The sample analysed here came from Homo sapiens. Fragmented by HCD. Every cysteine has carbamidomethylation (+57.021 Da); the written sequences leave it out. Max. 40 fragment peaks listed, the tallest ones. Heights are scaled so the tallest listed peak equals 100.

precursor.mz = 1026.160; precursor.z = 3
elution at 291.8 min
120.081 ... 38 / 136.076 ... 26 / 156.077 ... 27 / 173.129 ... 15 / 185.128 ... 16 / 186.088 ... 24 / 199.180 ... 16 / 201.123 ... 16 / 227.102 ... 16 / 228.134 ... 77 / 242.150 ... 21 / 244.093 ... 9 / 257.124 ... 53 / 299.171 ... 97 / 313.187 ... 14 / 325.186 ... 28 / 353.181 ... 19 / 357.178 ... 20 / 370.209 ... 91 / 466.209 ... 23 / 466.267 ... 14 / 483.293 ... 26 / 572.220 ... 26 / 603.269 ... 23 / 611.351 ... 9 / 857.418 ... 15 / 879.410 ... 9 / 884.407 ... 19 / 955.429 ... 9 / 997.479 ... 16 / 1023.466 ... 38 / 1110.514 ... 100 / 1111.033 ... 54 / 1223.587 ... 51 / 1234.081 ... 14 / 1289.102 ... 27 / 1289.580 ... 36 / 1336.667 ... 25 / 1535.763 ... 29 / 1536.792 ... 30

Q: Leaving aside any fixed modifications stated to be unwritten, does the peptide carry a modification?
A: None.

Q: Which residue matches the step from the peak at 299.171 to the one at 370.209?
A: The two peaks differ by 71.038; this matches alanine (A), residue mass 71.037.

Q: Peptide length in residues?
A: 27 amino acid residues.

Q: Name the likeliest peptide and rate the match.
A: {"INAAIQDMPESEEIAQLLSGSYIHYFH": "probable"}

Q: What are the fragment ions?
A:
- 156.077: y1 +H
- 466.209: y3 +YF
- 603.269: y4 +H
- 879.410: y6 +YI
- 1023.466: y8 +GS
- 1223.587: y10 +LS
- 1336.667: y11 +L
- 1535.763: y13 +AQ
- 997.479: y17(2+)
- 228.134: b2 +IN
- 299.171: b3 +A
- 370.209: b4 +A
- 483.293: b5 +I
- 611.351: b6 +Q
- 857.418: b8 +DM
- 353.181: b4-17
- 466.267: b5-17
- 173.129: int. LS-28
- 185.128: int. AI
- 186.088: int. NA
- 201.123: int. LS
- 227.102: int. PE
- 242.150: int. IQ
- 244.093: int. QD
- 257.124: int. NAA
- 313.187: int. AIQ
- 357.178: int. IQD
- 572.220: int. PESEE
- 120.081: Imm-F
- 136.076: Imm-Y

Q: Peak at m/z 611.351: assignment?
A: m/z 611.351 is due to b6, that is, the first 6 residues (INAAIQ), charge 1+.

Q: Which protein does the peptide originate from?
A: CDK5 regulatory subunit-associated protein 3 (CDK5RAP3, Q96JB5), residues 41 to 67.

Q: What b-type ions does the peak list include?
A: b2, b3, b4, b5, b6 and b8.

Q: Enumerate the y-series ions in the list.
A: y1, y3, y4, y6, y8, y10, y11, y13 and y17.